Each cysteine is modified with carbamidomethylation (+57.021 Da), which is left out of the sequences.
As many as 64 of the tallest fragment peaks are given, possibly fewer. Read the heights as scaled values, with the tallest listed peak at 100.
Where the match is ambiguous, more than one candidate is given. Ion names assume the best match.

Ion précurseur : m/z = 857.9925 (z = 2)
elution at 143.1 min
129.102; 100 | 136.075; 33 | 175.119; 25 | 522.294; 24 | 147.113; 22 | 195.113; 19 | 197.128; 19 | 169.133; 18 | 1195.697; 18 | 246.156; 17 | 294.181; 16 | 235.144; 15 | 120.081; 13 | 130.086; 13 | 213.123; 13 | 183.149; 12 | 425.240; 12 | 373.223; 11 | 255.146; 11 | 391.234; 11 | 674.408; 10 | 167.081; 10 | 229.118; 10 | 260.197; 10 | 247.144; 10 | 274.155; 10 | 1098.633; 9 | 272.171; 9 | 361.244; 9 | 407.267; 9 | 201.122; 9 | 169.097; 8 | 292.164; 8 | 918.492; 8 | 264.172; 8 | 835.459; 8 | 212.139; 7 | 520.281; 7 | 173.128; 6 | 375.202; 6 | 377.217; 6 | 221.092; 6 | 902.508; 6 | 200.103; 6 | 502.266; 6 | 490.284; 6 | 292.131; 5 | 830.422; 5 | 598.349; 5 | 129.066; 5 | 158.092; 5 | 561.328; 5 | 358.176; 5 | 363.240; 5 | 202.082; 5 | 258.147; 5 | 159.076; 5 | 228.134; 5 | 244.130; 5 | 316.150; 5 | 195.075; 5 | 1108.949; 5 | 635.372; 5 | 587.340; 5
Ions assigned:
y1 +K	147.113
y2 +L	260.197
y3 +T	361.244
y4 +E	490.284
y5 +A	561.328
y6 +L	674.408
y8 +LD	902.508
y10 +PV	1098.633
y11 +P	1195.697
y11++	598.349
b2 +KY	292.164
b3 +V	391.234
b4 +E	520.281
y1-H2O	129.102
y1-NH3	130.086
b2-H2O	274.155
b3-H2O	373.223
b4-H2O	502.266
a2	264.172
a3	363.240
int(PPV)	294.181
int(PPVL)	407.267
int(PVLD)	425.240
int(PPVLD)	522.294
int(PPVLDL)	635.372
imm Y	136.075
Peptide matches:
1) KYVEPPVLDLAETLK (confidence 0.99)
Molecular formula: C80H131N17O24
Precursor mass error: +8.8 ppm
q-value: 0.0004
Protein match: Dynein-1-beta heavy chain, flagellar inner arm I1 complex (DHC10, Q9MBF8)
Organism: Chlamydomonas reinhardtii

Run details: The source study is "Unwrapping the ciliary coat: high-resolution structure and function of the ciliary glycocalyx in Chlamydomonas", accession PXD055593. Sample source (organism): Chlamydomonas reinhardtii. Proteins were proteolysed with trypsin. Spectra were recorded on Q Exactive HF using HCD fragmentation.